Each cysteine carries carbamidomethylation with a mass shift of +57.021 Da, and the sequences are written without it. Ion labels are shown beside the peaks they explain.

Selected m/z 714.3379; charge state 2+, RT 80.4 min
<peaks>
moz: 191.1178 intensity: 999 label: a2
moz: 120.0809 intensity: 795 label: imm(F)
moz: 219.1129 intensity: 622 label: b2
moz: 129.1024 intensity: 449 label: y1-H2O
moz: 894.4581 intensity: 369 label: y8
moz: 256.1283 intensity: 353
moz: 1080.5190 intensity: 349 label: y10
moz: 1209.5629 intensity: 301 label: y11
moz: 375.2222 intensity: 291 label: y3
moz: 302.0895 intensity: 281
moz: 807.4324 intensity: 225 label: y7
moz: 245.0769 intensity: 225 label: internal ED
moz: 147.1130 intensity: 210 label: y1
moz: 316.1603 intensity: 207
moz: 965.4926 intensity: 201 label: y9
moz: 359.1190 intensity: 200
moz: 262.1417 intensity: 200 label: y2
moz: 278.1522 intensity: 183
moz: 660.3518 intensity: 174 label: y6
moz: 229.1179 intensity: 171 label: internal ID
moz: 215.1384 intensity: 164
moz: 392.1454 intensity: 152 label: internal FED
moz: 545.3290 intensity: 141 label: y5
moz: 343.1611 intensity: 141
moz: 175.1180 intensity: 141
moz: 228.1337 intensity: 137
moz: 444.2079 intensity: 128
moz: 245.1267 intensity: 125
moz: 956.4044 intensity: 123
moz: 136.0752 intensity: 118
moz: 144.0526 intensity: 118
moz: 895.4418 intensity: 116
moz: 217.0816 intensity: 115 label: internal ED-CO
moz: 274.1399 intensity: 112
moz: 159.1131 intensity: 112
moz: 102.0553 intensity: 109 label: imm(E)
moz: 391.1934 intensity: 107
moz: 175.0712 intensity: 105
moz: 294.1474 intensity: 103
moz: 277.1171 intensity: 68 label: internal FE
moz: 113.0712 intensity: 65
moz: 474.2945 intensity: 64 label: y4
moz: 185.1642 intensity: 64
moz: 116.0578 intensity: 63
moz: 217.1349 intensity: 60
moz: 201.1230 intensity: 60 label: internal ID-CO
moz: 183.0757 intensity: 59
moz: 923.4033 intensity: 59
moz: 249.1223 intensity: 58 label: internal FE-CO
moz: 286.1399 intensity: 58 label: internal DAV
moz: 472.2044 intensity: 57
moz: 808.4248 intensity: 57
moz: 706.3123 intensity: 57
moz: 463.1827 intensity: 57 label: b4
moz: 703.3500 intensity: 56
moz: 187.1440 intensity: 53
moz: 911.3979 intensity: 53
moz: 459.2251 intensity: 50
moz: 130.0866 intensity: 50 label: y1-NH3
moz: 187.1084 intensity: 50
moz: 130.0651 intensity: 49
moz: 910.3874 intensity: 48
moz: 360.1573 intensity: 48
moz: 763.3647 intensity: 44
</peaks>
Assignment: AFEDASFDAVIDK (prob. 99%)
Modifications: none; Molecular formula: C64H94N14O23; Calculated monoisotopic mass: 1426.6616 Da; Precursor error: -0.3 ppm; Share of listed intensity explained: 62%; Measured neutral mass: 1426.661 Da; Order not shown by the fragments: A1-F2

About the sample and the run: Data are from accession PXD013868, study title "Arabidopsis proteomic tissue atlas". Organism: Arabidopsis thaliana. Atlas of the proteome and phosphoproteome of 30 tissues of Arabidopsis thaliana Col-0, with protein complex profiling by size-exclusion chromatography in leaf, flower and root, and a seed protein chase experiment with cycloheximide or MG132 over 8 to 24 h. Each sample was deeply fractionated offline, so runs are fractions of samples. Sample conditions: strain: Columbia-0; genotype: wild type. The digest was prepared with trypsin. The instrument in this experiment was Q Exactive HF; ions were fragmented by HCD.